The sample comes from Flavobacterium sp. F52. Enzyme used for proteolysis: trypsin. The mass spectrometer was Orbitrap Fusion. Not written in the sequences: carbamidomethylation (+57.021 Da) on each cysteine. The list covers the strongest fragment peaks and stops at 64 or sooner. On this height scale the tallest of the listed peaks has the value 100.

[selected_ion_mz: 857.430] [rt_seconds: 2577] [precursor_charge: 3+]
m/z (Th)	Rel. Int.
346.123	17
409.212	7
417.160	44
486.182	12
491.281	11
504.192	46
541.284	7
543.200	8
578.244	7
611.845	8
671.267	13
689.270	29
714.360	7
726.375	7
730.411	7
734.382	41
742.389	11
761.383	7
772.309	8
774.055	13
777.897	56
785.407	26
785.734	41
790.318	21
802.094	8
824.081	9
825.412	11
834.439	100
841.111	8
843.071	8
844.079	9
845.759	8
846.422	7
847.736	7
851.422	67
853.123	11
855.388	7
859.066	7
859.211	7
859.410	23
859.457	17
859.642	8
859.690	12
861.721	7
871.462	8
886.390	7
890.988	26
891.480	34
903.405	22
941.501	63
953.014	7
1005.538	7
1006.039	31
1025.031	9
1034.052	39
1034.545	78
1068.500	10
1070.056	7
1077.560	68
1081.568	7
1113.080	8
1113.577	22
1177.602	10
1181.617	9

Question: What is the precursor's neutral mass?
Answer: Result 2569.268 Da; calc: (m/z − 1.00728) × 3.

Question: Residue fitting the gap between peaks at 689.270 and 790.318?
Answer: The residue mass of threonine (T) is 101.048, which matches the gap of 101.048.

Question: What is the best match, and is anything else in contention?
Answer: TDEASGQTIISGMGELHLDILVDR 0.99

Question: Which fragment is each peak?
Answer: b3 (346.123) | b4 (417.160) | b5-18 (486.182) | b5 (504.192) | b6-18 (543.200) | y10(2+) (611.845) | b7-18 (671.267) | b7 (689.270) | y6 (730.411) | y13(2+) (734.382) | y21(3+) (742.389) | b8-18 (772.309) | y14(2+) (777.897) | y22(3+) (785.407) | y22(3+)+i (785.734) | b8 (790.318) | y15(2+) (834.439) | prec-18(3+) (851.422) | b17-18(2+) (855.388) | y16(2+) (890.988) | b9 (903.405) | y17(2+) (941.501) | y18(2+) (1005.538) | y19-18(2+) (1025.031) | y19(2+) (1034.052) | y19(2+)+i (1034.545) | y20(2+) (1077.560) | y21(2+) (1113.080) | y22(2+) (1177.602)